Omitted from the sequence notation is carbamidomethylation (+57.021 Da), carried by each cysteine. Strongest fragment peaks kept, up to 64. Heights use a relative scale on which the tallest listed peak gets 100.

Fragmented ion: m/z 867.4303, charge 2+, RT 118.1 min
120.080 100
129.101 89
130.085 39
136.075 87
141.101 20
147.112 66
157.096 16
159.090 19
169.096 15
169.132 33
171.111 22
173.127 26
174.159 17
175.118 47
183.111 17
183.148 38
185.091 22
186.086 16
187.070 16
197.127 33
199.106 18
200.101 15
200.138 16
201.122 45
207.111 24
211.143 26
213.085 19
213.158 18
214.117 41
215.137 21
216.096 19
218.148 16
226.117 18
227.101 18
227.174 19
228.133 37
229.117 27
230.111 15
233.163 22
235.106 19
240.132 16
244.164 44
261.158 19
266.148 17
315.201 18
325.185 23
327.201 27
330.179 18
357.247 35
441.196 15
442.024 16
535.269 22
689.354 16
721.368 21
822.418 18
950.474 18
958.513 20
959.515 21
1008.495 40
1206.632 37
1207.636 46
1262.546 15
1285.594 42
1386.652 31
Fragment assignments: 147.112: y1 +K, 218.148: y2 +A, 535.269: y5 +STE, 721.368: y7 +SV, 822.418: y8 +T, 1008.495: y9 +W, 1285.594: y12 +GGY, 1386.652: y13 +T, 235.106: b2 +FS, 129.101: y1-H2O, 130.085: y1-NH3, 200.138: y2-H2O, 201.122: y2-NH3, 330.179: b3-H2O, 207.111: a2, 216.096: int TGG, 120.080: imm F, 136.075: imm Y, 159.090: imm W
Proposed peptide: FSLTGGYWTSVSTEAK
ID confidence: very likely, 90%
Other contenders: n/a
Backbone bonds with an ion: 9 of 15; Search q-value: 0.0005

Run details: Species of origin: Sparus aurata. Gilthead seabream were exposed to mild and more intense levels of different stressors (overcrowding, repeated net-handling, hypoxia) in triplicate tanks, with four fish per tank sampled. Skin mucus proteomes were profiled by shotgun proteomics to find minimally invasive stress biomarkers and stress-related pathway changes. Sample conditions: material: skin mucus; treatment: hypoxia. Protease used: trypsin. The data come from Q Exactive.